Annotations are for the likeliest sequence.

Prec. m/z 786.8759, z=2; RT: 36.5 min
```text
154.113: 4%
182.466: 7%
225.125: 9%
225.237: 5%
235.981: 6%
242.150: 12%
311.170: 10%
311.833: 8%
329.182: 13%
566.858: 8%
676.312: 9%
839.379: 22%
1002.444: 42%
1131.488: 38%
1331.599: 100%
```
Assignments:
676.312 → y5
839.379 → y6 +Y
1002.444 → y7 +Y
1131.488 → y8 +E
1331.599 → y10 +SL
242.150 → b2 +IQ
329.182 → b3 +S
225.125 → b2-NH3
311.170 → b3-H2O
ID: IQSLEYYNQQMR
Est. probability: 99%
Calculated mass: 1571.7402 Da
Precursor mass error: -1.9 ppm
Species: Arabidopsis thaliana
Order not fixed by the main ion series: I1-Q2, N8-R12

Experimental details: The sample was sourced from Arabidopsis thaliana. The enzyme used for digestion was trypsin.